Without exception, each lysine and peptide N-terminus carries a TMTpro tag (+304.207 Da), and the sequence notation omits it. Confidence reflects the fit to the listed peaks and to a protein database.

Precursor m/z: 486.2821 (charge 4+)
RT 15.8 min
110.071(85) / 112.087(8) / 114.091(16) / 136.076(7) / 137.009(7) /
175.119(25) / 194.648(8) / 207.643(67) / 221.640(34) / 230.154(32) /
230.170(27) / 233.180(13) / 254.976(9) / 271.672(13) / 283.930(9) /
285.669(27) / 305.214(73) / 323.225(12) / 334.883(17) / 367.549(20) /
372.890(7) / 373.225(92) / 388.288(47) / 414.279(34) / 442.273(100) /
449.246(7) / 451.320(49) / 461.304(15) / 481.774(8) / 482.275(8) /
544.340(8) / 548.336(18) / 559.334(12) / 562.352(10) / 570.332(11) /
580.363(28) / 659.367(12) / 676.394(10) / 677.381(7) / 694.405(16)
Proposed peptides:
* HQKDMNEK (prob. 99%)
Modifications: only the fixed ones; Molecular formula: C65[13C]21H143N17[15N]6O24S; Monoisotopic mass: 1941.0924 Da; Error: +3.6 ppm; Cleavages seen: 7 of 7; From protein: Golgi apparatus protein 1 (GLG1, Q92896); Organism: Homo sapiens; Measured neutral mass: 1941.099 Da; Residues whose order the peaks leave open: none
Fragment assignments: {"110.071": "imm(H)", "221.640": "b1++", "285.669": "b2++", "305.214": "tag ion", "334.883": "b3+++", "373.225": "b4+++", "414.279": "a1", "442.273": "b1", "451.320": "y1", "481.774": "parent-H2O++++", "548.336": "int. KD", "559.334": "b4++", "562.352": "y2-H2O", "570.332": "b2", "580.363": "y2", "676.394": "y3-H2O", "677.381": "y3-NH3", "694.405": "y3"}

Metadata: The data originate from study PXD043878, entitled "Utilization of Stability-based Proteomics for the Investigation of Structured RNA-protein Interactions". The biological source of the sample is Homo sapiens. Sample conditions: strain: LNCaP; material: nuclear lysate. The proteins underwent trypsin digestion. Spectra were acquired by HCD fragmentation; the instrument was Orbitrap Exploris 480.